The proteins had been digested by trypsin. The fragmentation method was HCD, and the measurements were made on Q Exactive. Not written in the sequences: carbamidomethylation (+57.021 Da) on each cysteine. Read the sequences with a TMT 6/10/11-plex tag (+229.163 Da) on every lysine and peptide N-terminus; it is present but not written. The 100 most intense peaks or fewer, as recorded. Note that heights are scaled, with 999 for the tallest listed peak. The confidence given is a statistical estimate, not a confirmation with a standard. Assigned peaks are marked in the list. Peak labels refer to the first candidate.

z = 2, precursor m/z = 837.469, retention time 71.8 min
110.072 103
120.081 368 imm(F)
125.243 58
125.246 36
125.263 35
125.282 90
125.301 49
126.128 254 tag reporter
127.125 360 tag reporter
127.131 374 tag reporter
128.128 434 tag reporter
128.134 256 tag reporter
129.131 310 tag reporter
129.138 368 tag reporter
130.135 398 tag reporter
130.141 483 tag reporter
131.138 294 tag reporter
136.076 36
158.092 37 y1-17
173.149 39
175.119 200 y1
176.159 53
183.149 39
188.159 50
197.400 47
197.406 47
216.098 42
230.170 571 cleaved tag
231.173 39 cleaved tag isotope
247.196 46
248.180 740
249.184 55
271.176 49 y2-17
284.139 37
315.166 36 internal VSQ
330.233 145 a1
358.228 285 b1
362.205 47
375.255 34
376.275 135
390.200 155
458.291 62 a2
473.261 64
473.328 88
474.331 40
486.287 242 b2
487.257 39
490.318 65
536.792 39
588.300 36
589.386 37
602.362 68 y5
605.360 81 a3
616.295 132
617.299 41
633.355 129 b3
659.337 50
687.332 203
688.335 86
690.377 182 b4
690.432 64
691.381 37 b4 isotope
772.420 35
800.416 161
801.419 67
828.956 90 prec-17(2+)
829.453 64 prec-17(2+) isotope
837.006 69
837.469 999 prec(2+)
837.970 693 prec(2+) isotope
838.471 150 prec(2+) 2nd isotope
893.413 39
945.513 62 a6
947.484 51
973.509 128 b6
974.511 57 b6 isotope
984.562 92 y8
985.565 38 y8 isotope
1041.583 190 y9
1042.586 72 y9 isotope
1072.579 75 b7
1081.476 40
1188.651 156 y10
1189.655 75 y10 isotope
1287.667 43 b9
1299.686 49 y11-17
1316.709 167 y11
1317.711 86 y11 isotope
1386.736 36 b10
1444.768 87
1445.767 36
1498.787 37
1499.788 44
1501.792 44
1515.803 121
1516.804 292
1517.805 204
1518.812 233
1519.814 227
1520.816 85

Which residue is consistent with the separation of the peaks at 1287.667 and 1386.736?
A difference of 99.069 is observed; it matches valine (V), residue mass 99.068.

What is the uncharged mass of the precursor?
1672.923 Da, from (m/z − 1.00728) × 2.

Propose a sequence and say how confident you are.
QQFGPWVSQVIR
Reliability: 99%

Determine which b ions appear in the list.
b1, b2, b3, b4, b6, b7, b9 and b10.

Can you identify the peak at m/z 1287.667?
m/z 1287.667 is labelled b9, which refers to the first 9 residues (QQFGPWVSQ), charge 1+.

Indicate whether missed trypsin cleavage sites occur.
Zero.

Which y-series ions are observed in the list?
y1, y5, y8, y9, y10 and y11.